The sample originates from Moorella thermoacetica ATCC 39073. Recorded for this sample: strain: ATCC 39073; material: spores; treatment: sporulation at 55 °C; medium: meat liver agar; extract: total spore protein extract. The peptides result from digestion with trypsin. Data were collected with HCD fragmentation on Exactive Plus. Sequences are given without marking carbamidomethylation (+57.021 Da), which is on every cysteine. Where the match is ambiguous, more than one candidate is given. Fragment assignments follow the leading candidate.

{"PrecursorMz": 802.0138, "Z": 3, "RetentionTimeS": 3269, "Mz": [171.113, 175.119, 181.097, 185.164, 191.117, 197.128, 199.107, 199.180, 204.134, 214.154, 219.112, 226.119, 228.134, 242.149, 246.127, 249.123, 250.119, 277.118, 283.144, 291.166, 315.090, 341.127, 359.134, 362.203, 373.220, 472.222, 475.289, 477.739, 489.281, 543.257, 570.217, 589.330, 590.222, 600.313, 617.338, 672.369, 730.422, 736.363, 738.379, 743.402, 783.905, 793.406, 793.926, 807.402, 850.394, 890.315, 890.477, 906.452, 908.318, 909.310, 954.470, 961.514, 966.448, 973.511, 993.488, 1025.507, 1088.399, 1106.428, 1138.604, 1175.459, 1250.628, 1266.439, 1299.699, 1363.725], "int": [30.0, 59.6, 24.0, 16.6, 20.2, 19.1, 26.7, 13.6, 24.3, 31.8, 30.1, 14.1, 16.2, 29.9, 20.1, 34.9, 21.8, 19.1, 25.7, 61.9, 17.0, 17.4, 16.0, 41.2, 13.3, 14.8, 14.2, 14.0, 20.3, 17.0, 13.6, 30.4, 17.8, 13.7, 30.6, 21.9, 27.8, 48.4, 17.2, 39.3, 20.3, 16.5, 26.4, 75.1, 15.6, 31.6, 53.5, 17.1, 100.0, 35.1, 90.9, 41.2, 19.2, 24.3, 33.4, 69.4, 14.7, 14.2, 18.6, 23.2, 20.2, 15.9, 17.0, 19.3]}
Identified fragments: b8 (908.318); y9 (954.470); y8 (807.402); y10 (1025.507); y3 (291.166); y9-CH4SO (890.477); y7 (736.363); y4 (362.203); y10-CH4SO (961.514); y8-CH4SO (743.402); b8-H2O (890.315); y6 (589.330); y2 (204.134); y7-CH4SO (672.369); b5 (590.222); int PTCLA (543.257); int PTCL (472.222); y5 (475.289); b10 (1106.428); b2-H2O (226.119); y9++ (477.739)
Interpretation: KN(+0.98)CGECGTPTCLAFAM(+15.99)NLASGK, fairly confident
Modified residues: deamidation on N2 and oxidation on M16; Molecular formula: C97H158N28O35S4; Monoisotopic mass: 2403.0327 Da; Intensity explained: 46%; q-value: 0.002